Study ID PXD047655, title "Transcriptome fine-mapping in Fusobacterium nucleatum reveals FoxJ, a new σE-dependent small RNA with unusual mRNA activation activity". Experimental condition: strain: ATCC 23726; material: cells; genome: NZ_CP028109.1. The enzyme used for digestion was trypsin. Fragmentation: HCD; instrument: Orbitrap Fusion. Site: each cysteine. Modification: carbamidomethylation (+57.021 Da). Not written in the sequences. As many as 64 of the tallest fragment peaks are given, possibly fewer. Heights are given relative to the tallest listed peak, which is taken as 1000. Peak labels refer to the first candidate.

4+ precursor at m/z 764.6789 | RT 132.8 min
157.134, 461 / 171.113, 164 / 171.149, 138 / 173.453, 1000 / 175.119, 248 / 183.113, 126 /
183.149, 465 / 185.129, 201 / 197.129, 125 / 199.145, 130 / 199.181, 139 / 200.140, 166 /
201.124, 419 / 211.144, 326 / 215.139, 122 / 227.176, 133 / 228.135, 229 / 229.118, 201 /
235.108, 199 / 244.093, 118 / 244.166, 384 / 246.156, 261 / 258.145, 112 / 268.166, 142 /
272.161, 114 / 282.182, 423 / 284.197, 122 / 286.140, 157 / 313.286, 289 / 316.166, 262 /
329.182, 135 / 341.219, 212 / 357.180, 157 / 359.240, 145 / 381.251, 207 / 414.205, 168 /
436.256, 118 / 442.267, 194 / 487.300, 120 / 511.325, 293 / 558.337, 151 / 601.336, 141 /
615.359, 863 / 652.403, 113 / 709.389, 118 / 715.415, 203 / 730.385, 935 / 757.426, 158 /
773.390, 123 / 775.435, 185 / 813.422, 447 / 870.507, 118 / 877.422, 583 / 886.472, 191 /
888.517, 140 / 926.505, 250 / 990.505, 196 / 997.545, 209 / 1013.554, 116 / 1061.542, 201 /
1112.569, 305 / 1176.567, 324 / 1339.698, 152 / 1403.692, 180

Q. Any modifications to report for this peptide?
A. Yes, it bears oxidation on M23 and deamidation on N24.

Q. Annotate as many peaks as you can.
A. 175.119 is y1 | 246.156 is y2 | 359.240 is y3 | 487.300 is y4 | 558.337 is y5 | 615.359 is y6 | 730.385 is y7 | 877.422 is y8 | 990.505 is y9 | 1061.542 is y10 | 1176.567 is y11 | 1403.692 is y13 | 235.108 is b2 | 775.435 is b8 | 888.517 is b9 | 357.180 is y7-NH3++ | 813.422 is y8-CH4SO | 926.505 is y9-CH4SO | 997.545 is y10-CH4SO | 1112.569 is y11-CH4SO | 1339.698 is y13-CH4SO | 316.166 is b3-H2O | 601.336 is b6-H2O | 757.426 is b8-H2O | 870.507 is b9-H2O | 228.135 is internal-AVG | 244.093 is internal-N(deam)GA | 258.145 is internal-VTG | 272.161 is internal-TAV | 282.182 is internal-PIA | 284.197 is internal-GLL | 329.182 is internal-TAVG | 341.219 is internal-INI | 381.251 is internal-GLLP

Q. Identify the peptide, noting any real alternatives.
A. FSVLTAVGLLPIAVTGINIDALM(ox)N(deam)GAQIAR (very high)

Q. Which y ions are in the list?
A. y1, y2, y3, y4, y5, y6, y7, y8, y9, y10, y11 and y13.